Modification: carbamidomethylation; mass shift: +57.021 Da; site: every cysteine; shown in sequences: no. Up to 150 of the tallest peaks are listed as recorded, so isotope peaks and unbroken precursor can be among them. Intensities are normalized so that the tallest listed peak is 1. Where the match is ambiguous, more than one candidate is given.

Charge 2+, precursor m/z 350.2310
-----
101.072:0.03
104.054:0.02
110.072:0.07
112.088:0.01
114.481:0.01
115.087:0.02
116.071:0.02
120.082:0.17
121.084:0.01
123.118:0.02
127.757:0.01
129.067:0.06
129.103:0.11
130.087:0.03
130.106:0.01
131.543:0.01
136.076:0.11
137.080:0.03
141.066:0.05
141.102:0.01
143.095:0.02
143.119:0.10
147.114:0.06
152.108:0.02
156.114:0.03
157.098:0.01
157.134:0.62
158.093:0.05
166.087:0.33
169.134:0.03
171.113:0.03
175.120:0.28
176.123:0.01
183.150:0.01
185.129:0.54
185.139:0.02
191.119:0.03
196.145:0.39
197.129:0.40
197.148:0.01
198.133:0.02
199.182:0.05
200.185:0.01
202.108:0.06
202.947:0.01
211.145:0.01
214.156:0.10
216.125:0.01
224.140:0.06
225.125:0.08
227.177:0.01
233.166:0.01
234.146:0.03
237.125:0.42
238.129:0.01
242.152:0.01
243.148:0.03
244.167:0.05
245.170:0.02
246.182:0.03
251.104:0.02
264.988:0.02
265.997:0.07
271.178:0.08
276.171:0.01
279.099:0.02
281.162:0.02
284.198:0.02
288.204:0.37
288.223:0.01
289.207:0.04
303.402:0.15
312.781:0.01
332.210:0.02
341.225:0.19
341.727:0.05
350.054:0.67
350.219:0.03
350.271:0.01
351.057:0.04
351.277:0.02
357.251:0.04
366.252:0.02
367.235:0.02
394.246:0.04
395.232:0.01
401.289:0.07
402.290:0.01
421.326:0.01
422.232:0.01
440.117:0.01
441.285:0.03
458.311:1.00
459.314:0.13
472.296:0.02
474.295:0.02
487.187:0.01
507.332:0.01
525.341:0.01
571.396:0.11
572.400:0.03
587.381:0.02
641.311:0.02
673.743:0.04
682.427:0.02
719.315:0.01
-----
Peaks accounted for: 175.120 y1, 288.204 y2, 458.311 y4, 171.113 b2, 242.152 b3, 525.341 b6, 158.093 y1-NH3, 271.178 y2-NH3, 441.285 y4-NH3, 224.140 b3-H2O, 394.246 b5-H2O, 507.332 b6-H2O, 143.119 a2, 214.156 a3, 341.225 precursor-H2O^2, 284.198 int(IGI), 112.088 imm(R-NH3), 176.123 y1 13C, 289.207 y2 13C, 341.727 precursor-H2O^2 13C, 459.314 y4 13C
Best candidate: GIAIGIR
Certainty: 0.45
Other possibilities: GIAGIIR (confidence 0.05)
Precursor neutral mass: 698.447 Da

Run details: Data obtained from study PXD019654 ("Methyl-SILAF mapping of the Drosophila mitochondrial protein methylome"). The sample under study is from Drosophila melanogaster. The digesting enzyme was trypsin. Fragmentation method: HCD.